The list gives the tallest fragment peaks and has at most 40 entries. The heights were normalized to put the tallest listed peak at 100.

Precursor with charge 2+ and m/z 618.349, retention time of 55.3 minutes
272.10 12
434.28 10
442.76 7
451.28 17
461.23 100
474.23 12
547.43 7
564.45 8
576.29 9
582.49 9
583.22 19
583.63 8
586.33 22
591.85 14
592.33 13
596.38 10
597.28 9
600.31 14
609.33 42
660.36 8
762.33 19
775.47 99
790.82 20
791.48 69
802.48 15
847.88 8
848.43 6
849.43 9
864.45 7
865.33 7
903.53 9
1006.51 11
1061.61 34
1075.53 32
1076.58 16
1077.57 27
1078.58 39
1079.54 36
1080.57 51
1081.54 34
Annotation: 434.28 b1 | 461.23 y5 | 547.43 b2 | 576.29 y6 | 609.33 p-H2O++ | 660.36 b3 | 775.47 b4 | 802.48 y8 | 903.53 b6 | 1061.61 b8
Candidate: [+304.2071]-ELIDGATGR - 99%
Modified residues: a TMTpro tag on the N-terminus
Monoisotopic mass: 1234.6842 Da
Intensity explained: 37%
Cleavages seen: 6 of 8
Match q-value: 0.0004

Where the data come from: Biological source: Streptomyces formicae. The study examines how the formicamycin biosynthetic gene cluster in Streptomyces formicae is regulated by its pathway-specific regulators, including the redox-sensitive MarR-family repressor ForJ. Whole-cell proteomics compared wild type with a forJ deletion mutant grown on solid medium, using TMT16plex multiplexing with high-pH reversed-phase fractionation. Recorded for this sample: material: whole-cell biomass; medium: SFM agar; time: 5 days growth. Proteins were cut into peptides with trypsin. Fragmentation by CID; spectra measured on Orbitrap Eclipse. Fragment masses are of low resolution, good to about 0.5 m/z.